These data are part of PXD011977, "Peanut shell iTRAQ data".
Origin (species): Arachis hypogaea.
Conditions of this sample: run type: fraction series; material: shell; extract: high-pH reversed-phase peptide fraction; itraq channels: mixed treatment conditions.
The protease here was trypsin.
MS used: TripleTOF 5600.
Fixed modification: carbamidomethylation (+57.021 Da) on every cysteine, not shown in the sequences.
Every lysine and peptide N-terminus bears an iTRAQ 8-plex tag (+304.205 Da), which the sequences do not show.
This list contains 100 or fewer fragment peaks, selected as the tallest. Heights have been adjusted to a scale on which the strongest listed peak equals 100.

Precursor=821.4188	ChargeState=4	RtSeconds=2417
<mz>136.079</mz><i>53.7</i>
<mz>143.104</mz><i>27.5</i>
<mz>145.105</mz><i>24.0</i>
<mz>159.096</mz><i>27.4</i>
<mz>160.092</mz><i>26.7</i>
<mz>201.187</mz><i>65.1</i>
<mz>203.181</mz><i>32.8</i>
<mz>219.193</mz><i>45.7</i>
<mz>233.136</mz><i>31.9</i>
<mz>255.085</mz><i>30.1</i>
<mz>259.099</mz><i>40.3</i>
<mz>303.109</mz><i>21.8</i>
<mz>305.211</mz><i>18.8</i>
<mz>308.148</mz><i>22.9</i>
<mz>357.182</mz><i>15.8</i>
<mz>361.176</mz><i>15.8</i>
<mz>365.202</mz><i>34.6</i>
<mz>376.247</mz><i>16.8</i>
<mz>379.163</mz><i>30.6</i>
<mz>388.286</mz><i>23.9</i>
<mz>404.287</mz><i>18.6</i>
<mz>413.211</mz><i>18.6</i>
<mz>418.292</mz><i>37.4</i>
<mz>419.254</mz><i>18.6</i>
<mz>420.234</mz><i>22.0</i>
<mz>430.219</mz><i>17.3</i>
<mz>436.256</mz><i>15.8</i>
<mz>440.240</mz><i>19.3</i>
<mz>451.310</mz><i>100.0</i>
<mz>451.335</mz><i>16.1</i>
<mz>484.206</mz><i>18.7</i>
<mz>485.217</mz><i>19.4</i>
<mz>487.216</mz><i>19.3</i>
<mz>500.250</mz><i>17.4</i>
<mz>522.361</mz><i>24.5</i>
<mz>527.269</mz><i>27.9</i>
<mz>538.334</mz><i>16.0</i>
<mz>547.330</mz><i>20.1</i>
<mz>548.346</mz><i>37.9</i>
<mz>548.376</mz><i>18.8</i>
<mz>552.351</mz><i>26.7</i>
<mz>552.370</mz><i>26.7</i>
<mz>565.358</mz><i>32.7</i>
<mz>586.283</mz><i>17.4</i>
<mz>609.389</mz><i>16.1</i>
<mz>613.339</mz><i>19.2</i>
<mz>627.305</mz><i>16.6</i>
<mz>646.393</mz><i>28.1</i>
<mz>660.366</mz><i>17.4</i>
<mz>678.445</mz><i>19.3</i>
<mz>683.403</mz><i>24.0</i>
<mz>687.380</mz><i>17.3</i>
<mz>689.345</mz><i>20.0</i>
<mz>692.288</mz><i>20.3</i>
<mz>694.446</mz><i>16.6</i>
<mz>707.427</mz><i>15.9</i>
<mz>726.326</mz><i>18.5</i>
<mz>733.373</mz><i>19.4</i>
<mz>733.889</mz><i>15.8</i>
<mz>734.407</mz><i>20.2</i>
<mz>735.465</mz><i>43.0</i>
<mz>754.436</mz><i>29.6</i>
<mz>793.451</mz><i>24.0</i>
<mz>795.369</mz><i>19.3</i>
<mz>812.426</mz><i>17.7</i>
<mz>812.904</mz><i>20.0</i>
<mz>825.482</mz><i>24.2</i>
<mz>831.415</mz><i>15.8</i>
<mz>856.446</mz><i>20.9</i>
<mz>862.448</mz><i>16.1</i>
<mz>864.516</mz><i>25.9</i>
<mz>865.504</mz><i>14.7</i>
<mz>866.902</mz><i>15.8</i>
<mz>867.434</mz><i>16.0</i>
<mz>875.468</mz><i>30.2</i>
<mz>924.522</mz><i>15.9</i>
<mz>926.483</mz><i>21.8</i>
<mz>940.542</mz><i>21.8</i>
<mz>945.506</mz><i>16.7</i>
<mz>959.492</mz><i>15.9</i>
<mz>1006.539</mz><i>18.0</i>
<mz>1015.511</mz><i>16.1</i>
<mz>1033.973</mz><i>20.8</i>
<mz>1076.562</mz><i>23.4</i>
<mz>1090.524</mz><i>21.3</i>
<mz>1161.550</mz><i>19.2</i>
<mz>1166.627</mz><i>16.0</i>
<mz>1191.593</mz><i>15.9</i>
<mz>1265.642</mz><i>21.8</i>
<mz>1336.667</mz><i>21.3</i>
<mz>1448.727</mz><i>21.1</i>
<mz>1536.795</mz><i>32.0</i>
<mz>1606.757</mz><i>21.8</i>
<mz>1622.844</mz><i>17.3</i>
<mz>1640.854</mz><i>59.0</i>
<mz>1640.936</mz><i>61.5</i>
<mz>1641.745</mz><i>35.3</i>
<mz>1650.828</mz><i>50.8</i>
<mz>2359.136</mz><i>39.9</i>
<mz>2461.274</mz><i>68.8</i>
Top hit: SRPTVNSFASNANVFNSNFVAAMTK (highly likely)
Elemental formula: C130[13C]14H228N40[15N]2O43S | Calculated mass: 3281.7077 Da | Error: -18.7 ppm | Share of listed intensity explained: 19% | Cleavages seen: 11 of 24 | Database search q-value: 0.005 | Measured neutral mass: 3281.646 Da | Residues the ladder does not order: S1-R2, P3-N11, F15-F19
Peaks accounted for: {"whole tag": 305.211, "y1+": 451.310, "b2+": 548.346, "y2+": 552.370, "y3+": 683.403, "b11++": 733.373, "y4+": 754.436, "y5+": 825.482, "b14++": 875.468, "b11-NH3+": 1448.727, "b12+": 1536.795, "a13+": 1622.844, "b13+": 1650.828, "b19+": 2359.136}